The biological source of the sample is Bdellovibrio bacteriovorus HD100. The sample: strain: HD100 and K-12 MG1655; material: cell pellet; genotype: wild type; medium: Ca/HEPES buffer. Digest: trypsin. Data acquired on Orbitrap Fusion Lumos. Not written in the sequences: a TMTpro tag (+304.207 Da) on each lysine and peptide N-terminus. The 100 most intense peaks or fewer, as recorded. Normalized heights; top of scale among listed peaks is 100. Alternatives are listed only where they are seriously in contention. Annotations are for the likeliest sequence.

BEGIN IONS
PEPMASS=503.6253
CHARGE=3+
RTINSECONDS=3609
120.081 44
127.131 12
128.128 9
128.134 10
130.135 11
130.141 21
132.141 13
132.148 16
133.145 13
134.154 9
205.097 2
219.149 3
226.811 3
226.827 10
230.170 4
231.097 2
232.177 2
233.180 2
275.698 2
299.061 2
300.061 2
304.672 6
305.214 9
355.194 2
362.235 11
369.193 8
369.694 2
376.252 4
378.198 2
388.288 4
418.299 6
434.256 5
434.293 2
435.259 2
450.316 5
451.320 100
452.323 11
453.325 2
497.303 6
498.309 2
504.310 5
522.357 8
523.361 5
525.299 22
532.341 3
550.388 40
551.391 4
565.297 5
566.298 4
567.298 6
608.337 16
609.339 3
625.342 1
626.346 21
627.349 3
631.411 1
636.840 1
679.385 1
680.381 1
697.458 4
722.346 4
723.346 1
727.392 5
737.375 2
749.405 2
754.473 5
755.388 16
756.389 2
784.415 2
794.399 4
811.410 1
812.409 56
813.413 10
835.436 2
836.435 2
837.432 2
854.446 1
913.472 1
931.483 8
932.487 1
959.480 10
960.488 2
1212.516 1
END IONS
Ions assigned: imm(F) = 120.081, tag reporter = 127.131, tag reporter = 128.128, tag reporter = 128.134, tag reporter = 130.135, tag reporter = 130.141, tag reporter = 132.141, tag reporter = 132.148, tag reporter = 133.145, tag reporter = 134.154, GF internal = 205.097, TE internal = 231.097, y2(2+) = 275.698, whole tag = 305.214, b1 = 362.235, y1-NH3 = 434.293, y1 = 451.320, y1 M+1 = 452.323, y1 M+2 = 453.325, a2 = 497.303, a2 M+1 = 498.309, b2 = 525.299, y2 = 550.388, y2 M+1 = 551.391, b3-H2O = 608.337, b3-H2O M+1 = 609.339, b3 = 626.346, b3 M+1 = 627.349, y3 = 697.458, a4 = 727.392, b4-H2O = 737.375, y4 = 754.473, b4 = 755.388, b4 M+1 = 756.389, a5 = 784.415, b5-H2O = 794.399, b5 = 812.409, b5 M+1 = 813.413, a6 = 931.483, a6 M+1 = 932.487, b6 = 959.480, b6 M+1 = 960.488
Proposed peptide: GYTEGFVK
Chance of being right: 99%
Other contenders: none close
PTMs: only the fixed ones
Monoisotopic mass: 1507.8532 Da
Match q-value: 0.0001
Source protein: Dihydrolipoyl dehydrogenase (lpdA, Q6MJP0)
Organism: Bdellovibrio bacteriovorus
Order not fixed by the main ion series: none